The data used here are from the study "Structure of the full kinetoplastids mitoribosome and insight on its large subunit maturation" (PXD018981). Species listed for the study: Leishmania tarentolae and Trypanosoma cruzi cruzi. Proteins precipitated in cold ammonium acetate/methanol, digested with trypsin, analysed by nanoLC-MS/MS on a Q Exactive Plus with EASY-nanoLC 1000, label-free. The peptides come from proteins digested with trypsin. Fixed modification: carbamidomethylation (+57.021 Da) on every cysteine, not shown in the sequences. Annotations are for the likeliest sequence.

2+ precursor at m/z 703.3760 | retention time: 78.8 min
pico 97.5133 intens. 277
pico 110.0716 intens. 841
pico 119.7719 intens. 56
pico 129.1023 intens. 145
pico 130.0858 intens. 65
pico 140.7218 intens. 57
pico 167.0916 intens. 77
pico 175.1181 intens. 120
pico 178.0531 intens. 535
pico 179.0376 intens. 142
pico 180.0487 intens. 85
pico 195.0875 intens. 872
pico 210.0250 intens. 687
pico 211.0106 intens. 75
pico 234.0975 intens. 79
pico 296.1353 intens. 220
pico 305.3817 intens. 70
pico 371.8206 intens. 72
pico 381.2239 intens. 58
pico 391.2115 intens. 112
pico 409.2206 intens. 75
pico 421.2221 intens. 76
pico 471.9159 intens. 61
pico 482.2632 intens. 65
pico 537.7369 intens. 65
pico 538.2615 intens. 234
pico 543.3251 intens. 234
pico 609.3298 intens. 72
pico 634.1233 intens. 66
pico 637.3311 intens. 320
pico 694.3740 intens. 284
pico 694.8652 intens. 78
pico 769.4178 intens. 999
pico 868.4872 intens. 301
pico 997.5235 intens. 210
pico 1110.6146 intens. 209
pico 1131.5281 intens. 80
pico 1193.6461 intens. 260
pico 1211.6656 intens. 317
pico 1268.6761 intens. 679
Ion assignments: 175.1181 = y1 +R, 543.3251 = y5, 769.4178 = y7 +PE, 868.4872 = y8 +V, 997.5235 = y9 +E, 1110.6146 = y10 +L, 1211.6656 = y11 +T, 1268.6761 = y12 +G, 195.0875 = b2 +HG, 296.1353 = b3 +T, 409.2206 = b4 +L, 538.2615 = b5 +E, 637.3311 = b6 +V, 1193.6461 = y11-H2O, 391.2115 = b4-H2O, 167.0916 = a2, 381.2239 = a4, 694.3740 = prec-H2O²⁺, 694.8652 = prec-NH3²⁺, 110.0716 = Imm-H
Candidates, best first:
1. HGTLEVPEGPTLR - 0.99
Chemical formula: C61H100N18O20
Calculated mass: 1404.7361 Da
Mass error: +0.9 ppm
Backbone bonds with an ion: 8 of 12
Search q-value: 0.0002
Order not shown by the fragments: P7-E8, G9-L12